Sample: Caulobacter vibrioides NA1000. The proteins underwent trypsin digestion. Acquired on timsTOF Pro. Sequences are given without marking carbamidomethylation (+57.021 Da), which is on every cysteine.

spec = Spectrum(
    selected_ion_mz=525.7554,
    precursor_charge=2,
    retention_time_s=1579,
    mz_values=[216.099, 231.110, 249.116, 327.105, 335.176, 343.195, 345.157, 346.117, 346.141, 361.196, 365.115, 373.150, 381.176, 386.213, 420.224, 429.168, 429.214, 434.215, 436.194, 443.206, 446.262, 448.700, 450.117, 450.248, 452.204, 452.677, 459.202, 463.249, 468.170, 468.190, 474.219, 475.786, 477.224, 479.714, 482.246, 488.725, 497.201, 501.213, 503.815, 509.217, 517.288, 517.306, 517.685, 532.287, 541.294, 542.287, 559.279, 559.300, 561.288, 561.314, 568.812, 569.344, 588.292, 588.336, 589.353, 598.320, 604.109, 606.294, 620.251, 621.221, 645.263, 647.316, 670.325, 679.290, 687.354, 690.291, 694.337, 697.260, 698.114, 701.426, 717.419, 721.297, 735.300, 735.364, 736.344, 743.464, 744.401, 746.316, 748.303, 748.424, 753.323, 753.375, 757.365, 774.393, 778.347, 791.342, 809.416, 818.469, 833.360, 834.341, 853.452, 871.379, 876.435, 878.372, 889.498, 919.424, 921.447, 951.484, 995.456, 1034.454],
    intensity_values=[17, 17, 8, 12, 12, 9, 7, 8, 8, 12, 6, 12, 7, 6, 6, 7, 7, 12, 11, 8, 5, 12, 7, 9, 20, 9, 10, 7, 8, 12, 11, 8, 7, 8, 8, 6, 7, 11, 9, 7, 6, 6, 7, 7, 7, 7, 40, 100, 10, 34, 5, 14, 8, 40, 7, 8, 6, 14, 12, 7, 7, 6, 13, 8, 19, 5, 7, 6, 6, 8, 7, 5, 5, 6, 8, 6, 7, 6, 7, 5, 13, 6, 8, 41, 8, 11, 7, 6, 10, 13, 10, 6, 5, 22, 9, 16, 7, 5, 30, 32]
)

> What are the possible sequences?
1. EFSQPTWR - 99%

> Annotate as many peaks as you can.
y4	559.300
y6	774.393
y5	687.354
y5-NH3	670.325
y5-H2O²⁺	335.176
y2	361.196
b3-H2O	346.141
y6-NH3	757.365
y4-H2O	541.294
y7	921.447

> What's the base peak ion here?
m/z 559.300: y4, the last 4 residues (PTWR), charge 1+.

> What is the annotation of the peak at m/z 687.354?
m/z 687.354 is labelled y5, which refers to the last 5 residues (QPTWR), charge 1+.